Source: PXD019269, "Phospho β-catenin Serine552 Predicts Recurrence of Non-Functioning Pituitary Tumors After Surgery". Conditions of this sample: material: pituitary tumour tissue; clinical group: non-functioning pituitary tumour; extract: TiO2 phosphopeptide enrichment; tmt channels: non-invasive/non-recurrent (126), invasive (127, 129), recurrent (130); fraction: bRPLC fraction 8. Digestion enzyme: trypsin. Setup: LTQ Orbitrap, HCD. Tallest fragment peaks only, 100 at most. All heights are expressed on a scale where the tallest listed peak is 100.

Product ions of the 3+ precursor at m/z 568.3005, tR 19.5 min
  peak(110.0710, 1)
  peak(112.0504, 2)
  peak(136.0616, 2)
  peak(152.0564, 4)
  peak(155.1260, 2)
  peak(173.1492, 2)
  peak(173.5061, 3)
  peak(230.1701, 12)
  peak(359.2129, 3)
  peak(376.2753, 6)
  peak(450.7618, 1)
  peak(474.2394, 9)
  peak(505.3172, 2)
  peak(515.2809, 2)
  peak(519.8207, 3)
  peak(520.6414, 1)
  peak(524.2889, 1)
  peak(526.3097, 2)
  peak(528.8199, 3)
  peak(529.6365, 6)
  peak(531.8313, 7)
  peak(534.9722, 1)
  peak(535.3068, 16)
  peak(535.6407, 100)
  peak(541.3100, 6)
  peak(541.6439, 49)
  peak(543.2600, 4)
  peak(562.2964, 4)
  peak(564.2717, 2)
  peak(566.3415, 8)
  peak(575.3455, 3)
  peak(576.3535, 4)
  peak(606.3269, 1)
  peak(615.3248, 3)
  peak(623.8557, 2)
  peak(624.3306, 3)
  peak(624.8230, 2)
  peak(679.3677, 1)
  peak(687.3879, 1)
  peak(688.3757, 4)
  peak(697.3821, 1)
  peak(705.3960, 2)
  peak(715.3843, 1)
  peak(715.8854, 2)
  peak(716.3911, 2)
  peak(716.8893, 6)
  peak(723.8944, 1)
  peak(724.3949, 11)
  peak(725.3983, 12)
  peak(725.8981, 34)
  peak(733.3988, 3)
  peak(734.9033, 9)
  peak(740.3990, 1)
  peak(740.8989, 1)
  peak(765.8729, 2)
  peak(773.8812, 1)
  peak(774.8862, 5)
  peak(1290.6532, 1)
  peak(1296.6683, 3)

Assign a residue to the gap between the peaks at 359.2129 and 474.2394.
The distance between the peaks is 115.0265, which fits the residue mass of aspartate (D), 115.0269.

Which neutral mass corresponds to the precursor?
1701.880 Da, calculated as (m/z − 1.00728) × 3.

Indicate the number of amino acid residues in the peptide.
Residues: 8.

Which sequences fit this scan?
1. [TMT6plex]-EDS[Phospho]K[TMT6plex]EAEK[TMT6plex], 99%

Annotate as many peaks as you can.
230.1701 → whole tag
359.2129 → b(1)
376.2753 → y(1)
450.7618 → b(4)-H3PO4++
474.2394 → b(2)
505.3172 → y(2)
515.2809 → b(5)-H3PO4++
531.8313 → y(5)++
535.6407 → precursor-H3PO4+++
543.2600 → b(3)-H3PO4
562.2964 → precursor-H2O+++
564.2717 → b(5)++
566.3415 → y(6)-H3PO4++
576.3535 → y(3)
606.3269 → y(6)-H2O++
615.3248 → y(6)++
623.8557 → y(7)-H3PO4++
687.3879 → y(4)-H2O
688.3757 → y(4)-NH3
705.3960 → y(4)

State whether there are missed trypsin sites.
Missed after K4; count 1.

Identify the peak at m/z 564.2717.
The peak at m/z 564.2717 is the ion b(5)++, which here means the first 5 residues (EDSKE), charge 2+.

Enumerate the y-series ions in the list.
y1, y2, y3, y4, y5 and y6.

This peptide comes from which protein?
Chromogranin-A (CHGA, P10645), residues 134 to 141.